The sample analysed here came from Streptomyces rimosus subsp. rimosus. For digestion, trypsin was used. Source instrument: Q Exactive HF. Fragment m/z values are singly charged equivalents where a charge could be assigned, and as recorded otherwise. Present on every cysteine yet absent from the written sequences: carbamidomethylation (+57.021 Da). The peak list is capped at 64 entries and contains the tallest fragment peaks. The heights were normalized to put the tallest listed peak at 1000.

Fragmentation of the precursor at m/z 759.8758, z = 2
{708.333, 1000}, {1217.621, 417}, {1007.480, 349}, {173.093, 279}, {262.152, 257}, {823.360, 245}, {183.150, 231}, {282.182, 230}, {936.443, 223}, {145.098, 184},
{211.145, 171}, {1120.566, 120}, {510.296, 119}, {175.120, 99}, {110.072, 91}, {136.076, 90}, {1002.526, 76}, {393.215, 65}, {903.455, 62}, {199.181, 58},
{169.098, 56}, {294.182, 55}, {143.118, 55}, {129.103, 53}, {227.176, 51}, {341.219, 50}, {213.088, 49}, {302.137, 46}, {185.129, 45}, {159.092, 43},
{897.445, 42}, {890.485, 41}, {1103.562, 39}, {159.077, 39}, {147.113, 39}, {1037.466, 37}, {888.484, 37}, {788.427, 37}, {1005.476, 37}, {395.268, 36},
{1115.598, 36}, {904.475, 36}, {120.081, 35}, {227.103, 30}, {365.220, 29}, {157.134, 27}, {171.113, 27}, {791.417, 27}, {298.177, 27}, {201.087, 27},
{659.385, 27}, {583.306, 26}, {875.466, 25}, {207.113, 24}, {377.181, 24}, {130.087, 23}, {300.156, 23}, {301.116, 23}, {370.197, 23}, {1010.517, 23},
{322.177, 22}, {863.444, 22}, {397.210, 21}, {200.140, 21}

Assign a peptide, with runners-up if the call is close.
1) TAEPLALDPYADSR 0.99

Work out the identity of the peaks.
y6 (708.333) | y11 (1217.621) | y9 (1007.480) | b2 (173.093) | y2 (262.152) | y7 (823.360) | int(PL-CO) (183.150) | int(PLA) (282.182) | y8 (936.443) | a2 (145.098) | int(PL) (211.145) | y10 (1120.566) | int(PLALD) (510.296) | y1 (175.120) | Y immonium (136.076) | int(DP) (213.088) | b3 (302.137) | int(LA) (185.129) | int(PLAL) (395.268) | int(EP) (227.103) | int(LA-CO) (157.134) | int(AE) (201.087) | b6 (583.306) | y3 (377.181) | int(ALD) (300.156) | int(ALDP) (397.210)

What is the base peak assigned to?
The m/z 708.333 peak is y6, meaning the last 6 residues (PYADSR), charge 1+.

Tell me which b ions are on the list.
b2, b3 and b6.